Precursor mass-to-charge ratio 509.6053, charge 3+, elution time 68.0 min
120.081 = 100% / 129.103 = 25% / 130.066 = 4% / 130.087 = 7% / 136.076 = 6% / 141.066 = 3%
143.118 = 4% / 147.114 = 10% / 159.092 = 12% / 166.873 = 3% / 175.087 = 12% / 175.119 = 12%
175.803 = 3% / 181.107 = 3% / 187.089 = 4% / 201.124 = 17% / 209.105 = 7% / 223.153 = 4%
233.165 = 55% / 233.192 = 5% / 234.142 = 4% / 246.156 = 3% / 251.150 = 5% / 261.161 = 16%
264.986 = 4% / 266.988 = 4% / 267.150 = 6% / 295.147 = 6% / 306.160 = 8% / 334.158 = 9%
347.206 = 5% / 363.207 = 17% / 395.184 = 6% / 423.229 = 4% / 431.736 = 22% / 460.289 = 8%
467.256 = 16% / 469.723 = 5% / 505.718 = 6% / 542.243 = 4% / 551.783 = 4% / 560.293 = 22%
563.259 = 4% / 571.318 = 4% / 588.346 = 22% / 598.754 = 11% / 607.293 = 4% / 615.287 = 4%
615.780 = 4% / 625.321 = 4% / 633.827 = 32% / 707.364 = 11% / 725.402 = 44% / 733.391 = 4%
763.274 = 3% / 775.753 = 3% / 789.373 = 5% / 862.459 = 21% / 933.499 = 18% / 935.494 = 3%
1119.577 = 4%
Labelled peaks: y1 (175.119), y2 (246.156), y3 (347.206), y4 (460.289), y5 (588.346), y6 (725.402), y6 2+ (363.207), y7 (862.459), y7 2+ (431.736), y8 (933.499), y8 2+ (467.256), y9 (1119.577), y9 2+ (560.293), y10 2+ (633.827), y11 2+ (707.364), b2 (261.161), y5-NH3 (571.318), y7-NH3 2+ (423.229), y9-NH3 2+ (551.783), y10-NH3 2+ (625.321), a2 (233.165), internal AH-CO (181.107), internal AH (209.105), internal FW-CO (306.160), internal FW (334.158), internal WAH (395.184), immonium F (120.081), immonium W (159.092)
Candidates, best first:
- LFFWAHHQLTAR, 0.99
Molecular formula: C74H103N21O15 | Cleavages seen: 11 of 11 | Specificity: one end was not made by the enzyme

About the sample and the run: Proteins were subjected to digestion with trypsin. Instrument of acquisition: Q Exactive HF.